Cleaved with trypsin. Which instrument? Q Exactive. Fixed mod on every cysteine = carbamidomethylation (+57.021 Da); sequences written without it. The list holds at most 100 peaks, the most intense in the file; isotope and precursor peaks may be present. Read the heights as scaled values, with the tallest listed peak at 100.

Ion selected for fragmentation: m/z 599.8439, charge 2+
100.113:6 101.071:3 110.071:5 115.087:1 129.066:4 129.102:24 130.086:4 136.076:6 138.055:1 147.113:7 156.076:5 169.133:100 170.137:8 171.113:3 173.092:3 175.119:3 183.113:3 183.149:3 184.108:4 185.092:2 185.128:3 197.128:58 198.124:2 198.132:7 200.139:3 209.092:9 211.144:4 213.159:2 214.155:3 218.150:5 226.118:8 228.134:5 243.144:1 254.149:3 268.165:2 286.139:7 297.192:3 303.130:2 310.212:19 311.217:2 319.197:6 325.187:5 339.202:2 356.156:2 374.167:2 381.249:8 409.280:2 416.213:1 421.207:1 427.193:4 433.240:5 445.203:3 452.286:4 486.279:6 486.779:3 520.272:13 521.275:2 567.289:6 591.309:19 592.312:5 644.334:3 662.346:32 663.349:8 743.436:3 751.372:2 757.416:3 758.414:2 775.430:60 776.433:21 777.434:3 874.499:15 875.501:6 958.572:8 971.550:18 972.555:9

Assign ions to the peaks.
147.113	y1
218.150	y2
319.197	y3
433.240	y4
520.272	y5
591.309	y6
662.346	y7
775.430	y8
874.499	y9
971.550	y10
486.279	y10++
129.066	b2
228.134	b3
325.187	b4
129.102	y1-H2O
130.086	y1-NH3
416.213	y4-NH3
644.334	y7-H2O
757.416	y8-H2O
101.071	a2
200.139	a3
297.192	a4
254.149	internal GVP
303.130	internal SNT
310.212	internal PVL
374.167	internal ASNT
381.249	internal PVLA
409.280	internal VPVL
452.286	internal PVLAA
311.217	internal PVL M+1
486.779	y10++ M+1
521.275	y5 M+1
592.312	y6 M+1
663.349	y7 M+1
758.414	y8-H2O M+1
776.433	y8 M+1
777.434	y8 M+2
875.501	y9 M+1
972.555	y10 M+1

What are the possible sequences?
AGVPVLAASNTAK (0.99)

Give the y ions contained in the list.
y1, y2, y3, y4, y5, y6, y7, y8, y9 and y10.